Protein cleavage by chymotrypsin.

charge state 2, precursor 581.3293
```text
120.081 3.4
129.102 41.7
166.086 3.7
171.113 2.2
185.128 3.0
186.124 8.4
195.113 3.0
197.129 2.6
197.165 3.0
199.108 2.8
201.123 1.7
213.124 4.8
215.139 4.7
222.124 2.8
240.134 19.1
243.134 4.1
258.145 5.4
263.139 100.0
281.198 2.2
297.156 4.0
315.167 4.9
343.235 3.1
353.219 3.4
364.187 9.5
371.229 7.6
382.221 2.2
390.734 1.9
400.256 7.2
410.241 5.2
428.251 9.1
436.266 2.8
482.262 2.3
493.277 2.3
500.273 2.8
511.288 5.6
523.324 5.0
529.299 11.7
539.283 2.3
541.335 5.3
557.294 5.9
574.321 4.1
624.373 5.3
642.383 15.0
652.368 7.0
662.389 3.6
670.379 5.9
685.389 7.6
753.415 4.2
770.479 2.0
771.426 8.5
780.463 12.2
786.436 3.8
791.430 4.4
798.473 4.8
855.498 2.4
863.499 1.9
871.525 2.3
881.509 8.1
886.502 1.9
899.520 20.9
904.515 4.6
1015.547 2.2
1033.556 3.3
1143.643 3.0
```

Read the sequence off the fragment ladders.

Precursor: m/z 581.3293; charge: 2+; neutral mass: 1160.644 Da.

y fragments, read from the C-terminus, starting with one water and one proton (19.018):
y1 166.086: +147.068 = F
y2 263.139: +97.053 = P
y3 364.187: +101.048 = T
y ion 662.389: +298.202 = a stretch that the mass alone does not identify
y ion 791.430: +129.041 = E
y ion 904.515: +113.085 = L/I
y ion 1033.556: +129.041 = E
Last y -> MH+ (whole peptide): 128.10 = K

The b series is read from the N-terminus and starts from a proton (1.007):
b2 258.145: +257.138 = a gap that fits E + K, or R + T (order open)
b3 371.229: +113.084 = L/I
b4 500.273: +129.044 = E
b5 557.294: +57.021 = G
b6 685.389: +128.095 = K
b7 798.473: +113.084 = L/I
b8 899.520: +101.047 = T
Delta mass, final b ion to full peptide (MH+ minus water): 244.12 = a gap that fits F + P, or L/I + M (order open)

The match is the peptide KEIEGKLTPF. Its calculated mass is 1160.644 Da. These steps cannot tell L from I.

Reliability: secure, 99%
Peak identities: 166.09 -> y_1; 263.14 -> y_2; 364.19 -> y_3; 662.39 -> y_6; 791.43 -> y_7; 904.52 -> y_8; 1033.56 -> y_9; 258.15 -> b_2; 371.23 -> b_3; 500.27 -> b_4; 557.29 -> b_5; 685.39 -> b_6; 798.47 -> b_7; 899.52 -> b_8; 886.50 -> y_8-H2O; 1015.55 -> y_9-H2O; 240.13 -> b_2-H2O; 353.22 -> b_3-H2O; 482.26 -> b_4-H2O; 539.28 -> b_5-H2O; 780.46 -> b_7-H2O; 390.73 -> b_7-H2O++; 881.51 -> b_8-H2O; 343.24 -> a_3; 529.30 -> a_5; 770.48 -> a_7; 871.53 -> a_8; 171.11 -> TP-CO internal; 186.12 -> GK internal; 197.13 -> LT-H2O internal; 199.11 -> TP internal; 215.14 -> LT internal; 243.13 -> EI internal; 297.16 -> EGK-H2O internal; 315.17 -> EGK internal; 400.26 -> GKLT internal; 428.25 -> IEGK internal; 120.08 -> Imm-F